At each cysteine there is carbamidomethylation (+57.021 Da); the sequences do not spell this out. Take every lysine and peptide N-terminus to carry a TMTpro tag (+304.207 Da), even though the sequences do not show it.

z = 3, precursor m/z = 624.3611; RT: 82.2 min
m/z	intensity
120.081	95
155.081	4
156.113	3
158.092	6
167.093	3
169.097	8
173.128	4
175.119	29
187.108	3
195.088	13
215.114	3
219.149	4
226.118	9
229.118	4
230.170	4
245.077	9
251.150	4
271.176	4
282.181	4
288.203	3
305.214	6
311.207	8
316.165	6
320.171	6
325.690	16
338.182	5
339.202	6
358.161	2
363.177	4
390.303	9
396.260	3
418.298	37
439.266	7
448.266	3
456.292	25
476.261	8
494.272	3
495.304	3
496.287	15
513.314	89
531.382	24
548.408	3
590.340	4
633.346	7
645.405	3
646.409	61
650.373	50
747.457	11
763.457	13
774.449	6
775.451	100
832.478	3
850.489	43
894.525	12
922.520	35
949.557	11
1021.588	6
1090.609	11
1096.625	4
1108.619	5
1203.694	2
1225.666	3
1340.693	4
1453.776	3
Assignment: LLDEFVSLHGPALR [very high]
Mods: only the fixed ones; Chemical formula: C80[13C]7H140N20[15N]2O23; Calculated mass: 1870.0637 Da; Mass error: -1.2 ppm; Cleavages seen: 12 of 13; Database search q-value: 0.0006; Residues whose order the peaks leave open: P11-A12
Fragment assignments: y1 = 175.12; y2 = 288.20; y4 = 456.29; y5 = 513.31; y6 = 650.37; y6^2 = 325.69; y7 = 763.46; y8 = 850.49; y9 = 949.56; y10 = 1096.63; y11 = 1225.67; y12 = 1340.69; y13 = 1453.78; b1 = 418.30; b2 = 531.38; b3 = 646.41; b4 = 775.45; b5 = 922.52; b6 = 1021.59; b7 = 1108.62; y1-17 = 158.09; y2-17 = 271.18; y4-17 = 439.27; y5-17 = 496.29; y6-17 = 633.35; y8-18 = 832.48; b7-18 = 1090.61; b8-18 = 1203.69; a1 = 390.30; a4 = 747.46; a5 = 894.53; GP internal = 155.08; HG-28 internal = 167.09; PA internal = 169.10; VS internal = 187.11; HG internal = 195.09; GPA internal = 226.12; LD internal = 229.12; DE internal = 245.08; LH internal = 251.15; PAL internal = 282.18; SLH-18 internal = 320.17; SLH internal = 338.18; GPAL internal = 339.20; LDE internal = 358.16; HGPA internal = 363.18; imm(F) = 120.08; tag ion = 305.21

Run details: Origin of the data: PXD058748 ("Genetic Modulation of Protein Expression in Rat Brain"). Source species: Rattus norvegicus. enzyme=trypsin. Setup: Orbitrap Fusion, HCD.